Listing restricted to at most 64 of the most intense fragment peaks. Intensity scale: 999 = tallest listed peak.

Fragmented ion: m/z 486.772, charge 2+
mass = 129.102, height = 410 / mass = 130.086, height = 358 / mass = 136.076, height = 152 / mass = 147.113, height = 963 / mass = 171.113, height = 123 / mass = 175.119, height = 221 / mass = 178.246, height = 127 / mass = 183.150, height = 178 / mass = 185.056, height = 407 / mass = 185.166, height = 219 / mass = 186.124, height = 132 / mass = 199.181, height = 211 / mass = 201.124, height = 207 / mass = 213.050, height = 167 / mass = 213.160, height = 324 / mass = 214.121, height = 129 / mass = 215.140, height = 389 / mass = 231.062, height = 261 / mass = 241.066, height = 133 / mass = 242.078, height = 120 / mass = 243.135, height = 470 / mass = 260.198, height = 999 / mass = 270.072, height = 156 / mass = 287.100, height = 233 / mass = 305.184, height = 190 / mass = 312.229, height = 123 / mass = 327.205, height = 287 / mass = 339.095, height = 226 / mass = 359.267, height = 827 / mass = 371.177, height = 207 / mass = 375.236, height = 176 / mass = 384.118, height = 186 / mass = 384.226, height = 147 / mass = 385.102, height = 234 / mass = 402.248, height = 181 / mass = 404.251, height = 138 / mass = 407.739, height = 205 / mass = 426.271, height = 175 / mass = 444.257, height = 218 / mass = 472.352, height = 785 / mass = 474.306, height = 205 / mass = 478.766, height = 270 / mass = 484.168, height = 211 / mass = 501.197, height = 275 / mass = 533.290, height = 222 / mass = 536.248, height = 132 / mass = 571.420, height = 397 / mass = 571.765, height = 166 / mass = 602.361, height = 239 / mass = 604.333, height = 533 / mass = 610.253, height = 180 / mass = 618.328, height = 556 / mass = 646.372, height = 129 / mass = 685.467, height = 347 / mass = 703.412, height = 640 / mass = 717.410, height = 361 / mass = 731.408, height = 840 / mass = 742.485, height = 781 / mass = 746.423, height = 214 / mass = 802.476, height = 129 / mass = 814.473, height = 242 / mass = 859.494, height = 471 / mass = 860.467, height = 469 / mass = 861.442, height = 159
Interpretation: DN[+0.9840]GNVIVIK
P(correct): 98%
Modifications: deamidation on N2; Calculated mass: 971.5288 Da; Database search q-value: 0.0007; From protein: Ig-like domain-containing protein (zig-12, Q21465); Location: 112-120; Residues the ladder does not order: D1-N2
Annotated peaks:
260.198,y2
147.113,y1
359.267,y3
472.352,y4
742.485,y7
129.102,y1-H2O
571.420,y5
130.086,y1-NH3
685.467,y6
327.205,internal NVI
501.197,b5
231.062,b2
385.102,b4-NH3
287.100,internal N[+0.9840]GN
484.168,b5-NH3
384.118,b4-H2O
426.271,internal NVIV
213.050,b2-H2O
270.072,b3-H2O
384.226,internal GNVI
312.229,internal VIV

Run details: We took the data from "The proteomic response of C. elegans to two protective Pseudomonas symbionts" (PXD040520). The sample under study is from Caenorhabditis elegans. Sample details: material: whole body; genotype: wild type; treatment: Escherichia coli OP50 (control); time: 12 h post L4 (young adult); medium: peptone-free medium plates. The proteins were cleaved with trypsin. Acquired on Orbitrap Fusion Lumos with HCD.